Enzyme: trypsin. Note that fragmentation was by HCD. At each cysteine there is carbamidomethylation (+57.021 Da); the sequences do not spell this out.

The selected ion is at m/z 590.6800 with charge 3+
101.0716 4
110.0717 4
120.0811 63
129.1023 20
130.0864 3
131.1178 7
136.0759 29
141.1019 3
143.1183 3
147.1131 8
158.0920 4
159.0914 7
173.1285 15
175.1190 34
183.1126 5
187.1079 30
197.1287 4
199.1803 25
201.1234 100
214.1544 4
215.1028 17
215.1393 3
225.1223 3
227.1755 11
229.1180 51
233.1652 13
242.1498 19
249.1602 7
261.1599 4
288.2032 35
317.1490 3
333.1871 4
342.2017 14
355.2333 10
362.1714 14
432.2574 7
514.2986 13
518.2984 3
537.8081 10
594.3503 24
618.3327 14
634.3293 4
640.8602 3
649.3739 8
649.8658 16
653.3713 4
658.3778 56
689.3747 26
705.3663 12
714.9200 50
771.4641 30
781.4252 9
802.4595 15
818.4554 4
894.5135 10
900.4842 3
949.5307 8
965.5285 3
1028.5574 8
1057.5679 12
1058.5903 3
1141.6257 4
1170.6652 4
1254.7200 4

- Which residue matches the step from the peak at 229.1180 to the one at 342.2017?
  Here the gap is 113.0837, a match for leucine or isoleucine (L/I) with its residue mass of 113.0841.

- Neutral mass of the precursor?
  Evaluating 3 × (m/z − 1.00728) gives 1769.018 Da.

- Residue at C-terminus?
  It is arginine (R).

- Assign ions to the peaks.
  m/z 175.12: y1 +R
m/z 288.20: y2 +L
m/z 514.30: y4 +PE
m/z 537.81: y8^2
m/z 594.35: y9^2 +L
m/z 658.38: y10^2 +Q
m/z 714.92: y11^2 +L
m/z 771.46: y12^2 +L
m/z 229.12: b2 +DL
m/z 342.20: b3 +L
m/z 158.09: y1-NH3
m/z 653.37: y5-NH3
m/z 781.43: y6-NH3
m/z 894.51: y7-NH3
m/z 1170.67: y9-NH3
m/z 649.37: y10-H2O^2
m/z 649.87: y10-NH3^2
m/z 201.12: a2
m/z 199.18: int LL-CO
m/z 214.15: int LQ-CO
m/z 227.18: int LL
m/z 242.15: int LQ
m/z 355.23: int LLQ
m/z 518.30: int LQLY
m/z 101.07: Imm-Q
m/z 136.08: Imm-Y

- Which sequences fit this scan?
  DLLLQLYLQRPELR, 99%